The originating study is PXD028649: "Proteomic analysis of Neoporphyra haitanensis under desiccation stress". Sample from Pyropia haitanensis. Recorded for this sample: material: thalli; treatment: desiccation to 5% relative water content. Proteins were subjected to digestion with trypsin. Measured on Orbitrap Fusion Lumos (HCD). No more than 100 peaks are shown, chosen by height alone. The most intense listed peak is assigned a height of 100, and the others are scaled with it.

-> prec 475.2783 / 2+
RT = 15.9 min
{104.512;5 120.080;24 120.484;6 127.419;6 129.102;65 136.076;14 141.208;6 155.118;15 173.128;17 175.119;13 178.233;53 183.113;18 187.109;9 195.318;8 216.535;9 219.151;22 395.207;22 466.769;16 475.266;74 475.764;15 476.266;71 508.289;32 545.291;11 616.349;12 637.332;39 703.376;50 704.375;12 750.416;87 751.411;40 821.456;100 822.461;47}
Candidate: KALELGYR
ID confidence: near certain
PTMs: none | Elemental formula: C43H72N12O12 | Theoretical neutral mass: 948.5393 Da | Error: +2.9 ppm | Protein match: Uncharacterized protein (I4F81_012608, A0ACC3CJK3) | Residues: 36-43 | Order not shown by the fragments: G6-Y7
Marked peaks: 821.456 (y7), 750.416 (y6), 822.461 (y7 13C), 637.332 (y5), 508.289 (y4), 395.207 (y3), 183.113 (b2-NH3), 466.769 (prec-NH3^2+), 136.076 (imm. Y), 175.119 (y1)